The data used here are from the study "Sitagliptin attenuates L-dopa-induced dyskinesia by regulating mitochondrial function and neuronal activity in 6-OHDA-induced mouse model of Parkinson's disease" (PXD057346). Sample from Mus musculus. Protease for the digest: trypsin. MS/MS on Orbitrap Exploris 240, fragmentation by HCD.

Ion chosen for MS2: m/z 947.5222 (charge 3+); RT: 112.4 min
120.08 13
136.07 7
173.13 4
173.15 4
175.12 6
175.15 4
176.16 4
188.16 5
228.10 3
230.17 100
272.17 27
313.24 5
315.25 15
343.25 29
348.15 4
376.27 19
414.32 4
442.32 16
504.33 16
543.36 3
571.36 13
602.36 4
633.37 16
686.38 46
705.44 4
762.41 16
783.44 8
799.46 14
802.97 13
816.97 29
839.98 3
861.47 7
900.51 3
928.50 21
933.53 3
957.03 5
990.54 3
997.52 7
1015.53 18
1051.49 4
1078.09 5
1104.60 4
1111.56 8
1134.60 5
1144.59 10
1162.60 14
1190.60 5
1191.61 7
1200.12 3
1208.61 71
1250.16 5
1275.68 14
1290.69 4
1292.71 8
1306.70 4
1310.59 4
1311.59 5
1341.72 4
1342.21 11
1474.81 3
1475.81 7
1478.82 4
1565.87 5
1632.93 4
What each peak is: 376.27 is y1 +K[+229.1629]; 504.33 is y2 +Q; 633.37 is y3 +E; 762.41 is y4 +E; 861.47 is y5 +V; 1111.56 is y7 +YS; 1208.61 is y8 +P; 1565.87 is y9 +K[+229.1629]; 783.44 is y9^2; 839.98 is y10^2 +L; 957.03 is y12^2 +SF; 1078.09 is y14^2 +LE; 1200.12 is y16^2 +ED; 343.25 is b1 +[+229.1629]-L; 442.32 is b2 +V; 571.36 is b3 +E; 686.38 is b4 +D; 799.46 is b5 +L; 928.50 is b6 +E; 1015.53 is b7 +S; 1162.60 is b8 +F; 1275.68 is b9 +L; 1632.93 is b10 +K[+229.1629]; 816.97 is b10^2; 990.54 is b13^2 +PYS; 1104.60 is b15^2 +VE; 1190.60 is y8-18; 1191.61 is y16-17^2; 997.52 is b7-18; 1144.59 is b8-18; 315.25 is a1; 414.32 is a2; 543.36 is a3; 900.51 is a6; 1134.60 is a8; 348.15 is int(PYS); 705.44 is int(SFLK[+229.1629]); 120.08 is Imm-F; 136.07 is Imm-Y; 230.17 is whole tag
Candidate: [+229.1629]-LVEDLESFLK[+229.1629]PYSVEEQK[+229.1629] (0.99)
Chemical formula: C122[13C]12H213N24[15N]3O39
Calculated mass: 2839.5828 Da
Error: -13.4 ppm
Source protein: Sodium/potassium-transporting ATPase subunit beta-3 (Atp1b3, P97370)
Residues: 106-123
Taxon: Mus musculus
Order not fixed by the main ion series: Y12-S13